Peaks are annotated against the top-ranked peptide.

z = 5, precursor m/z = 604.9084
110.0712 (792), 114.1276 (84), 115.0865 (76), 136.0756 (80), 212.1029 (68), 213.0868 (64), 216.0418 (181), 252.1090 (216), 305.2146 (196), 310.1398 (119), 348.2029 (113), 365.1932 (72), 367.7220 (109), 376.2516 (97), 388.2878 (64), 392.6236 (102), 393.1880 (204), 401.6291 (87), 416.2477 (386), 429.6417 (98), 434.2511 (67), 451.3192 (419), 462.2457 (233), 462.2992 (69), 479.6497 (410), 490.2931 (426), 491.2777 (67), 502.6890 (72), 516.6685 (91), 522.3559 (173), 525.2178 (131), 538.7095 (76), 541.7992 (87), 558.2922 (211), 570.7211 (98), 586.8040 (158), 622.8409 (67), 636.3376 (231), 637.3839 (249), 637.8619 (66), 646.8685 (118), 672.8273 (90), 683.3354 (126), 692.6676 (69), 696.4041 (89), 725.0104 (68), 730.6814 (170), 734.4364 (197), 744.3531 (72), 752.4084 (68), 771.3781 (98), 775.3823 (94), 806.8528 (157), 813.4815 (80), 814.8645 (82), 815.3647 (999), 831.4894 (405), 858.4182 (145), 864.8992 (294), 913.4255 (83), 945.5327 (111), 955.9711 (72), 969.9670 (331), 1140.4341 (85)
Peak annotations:
110.0712	H immonium
136.0756	Y immonium
212.1029	int(NP)
213.0868	int(PD)
216.0418	Y(ph) immonium
252.1090	int(HN)
305.2146	whole tag
310.1398	int(PPD)
348.2029	int(PLH)
365.1932	int(LHN)
367.7220	y4^2
376.2516	b1
416.2477	y5^2
451.3192	y1
462.2457	int(PLHN)
462.2992	a2
490.2931	b2
522.3559	y2
541.7992	y7^2
558.2922	b7^2
586.8040	b8^2
636.3376	b9^2
637.3839	y3
637.8619	y9-H2O^2
646.8685	y9^2
692.6676	b15^3
696.4041	y10^2
730.6814	b16^3
734.4364	y4
806.8528	b11-NH3^2
813.4815	y5-H2O
815.3647	b11^2
831.4894	y5
864.8992	b12^2
913.4255	b13^2
945.5327	y6
969.9670	b14^2
Sequence: (tmtpro)-ANPQERDGVY(ph)DVPLHNPPDAK(tmtpro)
Chance of being right: 0.99
Chemical formula: C117[13C]14H205N32[15N]4O43P | Monoisotopic mass: 3019.5050 Da | Mass error: +0.2 ppm | Share of listed intensity explained: 74% | Cleavages seen: 15 of 20 | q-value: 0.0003 | From protein: Enhancer of filamentation 1 (NEDD9, Q14511) | Species: Homo sapiens | Observed mass: 3019.506 Da

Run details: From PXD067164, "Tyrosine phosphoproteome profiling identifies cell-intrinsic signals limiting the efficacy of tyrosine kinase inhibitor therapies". The sample was taken from Homo sapiens. Recorded for this sample: material: cultured cancer cells; medium: RPMI-1640 with 10% FBS; extract: phosphotyrosine peptide immunoprecipitation then Fe-NTA enrichment. The peptides come from proteins digested with trypsin. Which instrument and fragmentation? Orbitrap Exploris 480 and HCD.